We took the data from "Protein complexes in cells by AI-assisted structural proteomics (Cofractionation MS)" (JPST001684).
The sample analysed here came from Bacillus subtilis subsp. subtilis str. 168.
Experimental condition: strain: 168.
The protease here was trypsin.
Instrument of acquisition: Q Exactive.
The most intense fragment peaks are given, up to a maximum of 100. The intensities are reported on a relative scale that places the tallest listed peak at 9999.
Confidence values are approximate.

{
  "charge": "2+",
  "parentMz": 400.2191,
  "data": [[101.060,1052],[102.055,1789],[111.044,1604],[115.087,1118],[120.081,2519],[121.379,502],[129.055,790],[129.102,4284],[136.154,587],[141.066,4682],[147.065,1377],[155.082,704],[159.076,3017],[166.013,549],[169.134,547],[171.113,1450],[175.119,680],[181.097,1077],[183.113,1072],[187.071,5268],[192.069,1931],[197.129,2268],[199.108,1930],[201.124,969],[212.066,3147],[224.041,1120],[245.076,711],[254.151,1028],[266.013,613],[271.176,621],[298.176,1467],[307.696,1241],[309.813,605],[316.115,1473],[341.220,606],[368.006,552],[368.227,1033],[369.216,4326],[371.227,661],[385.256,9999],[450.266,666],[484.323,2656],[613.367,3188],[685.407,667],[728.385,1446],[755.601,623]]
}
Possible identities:
- ADEVPVR(+14.02)	55%
Measured neutral mass: 798.424 Da
Assigned peaks:
- y3, 385.256
- y4, 484.323
- y5, 613.367
- y6, 728.385
- b2, 187.071
- b3, 316.115
- y2-NH3, 271.176
- y3-NH3, 368.227
- a2, 159.076
- imm. E, 102.055